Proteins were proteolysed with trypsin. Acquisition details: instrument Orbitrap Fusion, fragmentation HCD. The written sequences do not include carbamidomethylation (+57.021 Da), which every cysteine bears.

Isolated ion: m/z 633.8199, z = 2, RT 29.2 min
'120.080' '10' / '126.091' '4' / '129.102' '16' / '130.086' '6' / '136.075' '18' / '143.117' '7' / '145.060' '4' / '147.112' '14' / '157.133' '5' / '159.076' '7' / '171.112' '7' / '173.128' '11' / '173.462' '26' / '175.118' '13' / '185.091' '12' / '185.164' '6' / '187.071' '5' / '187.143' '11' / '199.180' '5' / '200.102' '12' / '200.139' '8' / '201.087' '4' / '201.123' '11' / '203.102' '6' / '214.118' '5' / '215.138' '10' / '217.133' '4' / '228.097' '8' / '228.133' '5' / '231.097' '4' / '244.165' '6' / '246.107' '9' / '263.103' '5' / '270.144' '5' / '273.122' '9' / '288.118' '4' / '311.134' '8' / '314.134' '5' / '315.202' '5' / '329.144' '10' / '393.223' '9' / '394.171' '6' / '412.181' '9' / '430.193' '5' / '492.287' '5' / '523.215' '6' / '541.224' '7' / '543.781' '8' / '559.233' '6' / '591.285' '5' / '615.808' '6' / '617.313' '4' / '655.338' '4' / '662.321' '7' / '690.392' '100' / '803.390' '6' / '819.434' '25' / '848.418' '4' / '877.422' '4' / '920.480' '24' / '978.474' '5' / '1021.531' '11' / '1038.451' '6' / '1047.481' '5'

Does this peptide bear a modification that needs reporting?
No, none to report.

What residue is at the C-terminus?
R, that is, arginine.

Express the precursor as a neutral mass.
The expression (m/z − 1.00728) × 2 evaluates to 1265.625 Da.

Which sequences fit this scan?
SGTTTEPSIAFR
Conf.: high
Next best: none in contention

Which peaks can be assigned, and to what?
120.080: imm(F), 145.060: b2, 175.118: y1, 228.097: b3-H2O, 246.107: b3, 314.134: int(EPS), 329.144: b4-H2O, 393.223: y3, 430.193: b5-H2O, 559.233: b6-H2O, 690.392: y6, 819.434: y7, 920.480: y8, 1021.531: y9